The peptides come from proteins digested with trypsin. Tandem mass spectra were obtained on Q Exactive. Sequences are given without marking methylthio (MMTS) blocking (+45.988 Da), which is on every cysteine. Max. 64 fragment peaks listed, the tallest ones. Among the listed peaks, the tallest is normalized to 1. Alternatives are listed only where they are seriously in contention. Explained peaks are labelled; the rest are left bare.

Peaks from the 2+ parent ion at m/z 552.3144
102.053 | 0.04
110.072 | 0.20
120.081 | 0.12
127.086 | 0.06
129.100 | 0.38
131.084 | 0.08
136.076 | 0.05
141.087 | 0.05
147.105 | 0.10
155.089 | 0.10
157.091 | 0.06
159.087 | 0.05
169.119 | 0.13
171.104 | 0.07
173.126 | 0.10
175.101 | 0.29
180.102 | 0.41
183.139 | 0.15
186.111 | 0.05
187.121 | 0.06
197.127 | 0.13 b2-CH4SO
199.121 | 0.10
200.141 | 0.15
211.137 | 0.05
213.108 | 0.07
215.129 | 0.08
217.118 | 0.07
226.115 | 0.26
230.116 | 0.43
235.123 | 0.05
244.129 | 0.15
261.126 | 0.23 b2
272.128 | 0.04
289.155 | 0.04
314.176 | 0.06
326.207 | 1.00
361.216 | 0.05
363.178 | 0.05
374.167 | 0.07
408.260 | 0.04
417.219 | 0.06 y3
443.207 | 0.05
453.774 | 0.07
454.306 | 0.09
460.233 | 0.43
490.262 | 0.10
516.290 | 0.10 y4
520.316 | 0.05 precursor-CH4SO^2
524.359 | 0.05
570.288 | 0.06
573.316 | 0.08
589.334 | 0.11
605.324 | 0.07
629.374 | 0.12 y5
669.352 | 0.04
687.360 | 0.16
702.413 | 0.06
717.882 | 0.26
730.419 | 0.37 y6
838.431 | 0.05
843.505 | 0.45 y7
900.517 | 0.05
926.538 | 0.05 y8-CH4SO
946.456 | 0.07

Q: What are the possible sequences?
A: IM(ox)ITLVQNR (0.99)

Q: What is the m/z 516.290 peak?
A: For m/z 516.290, the assignment is y4: the last 4 residues (VQNR), charge 1+.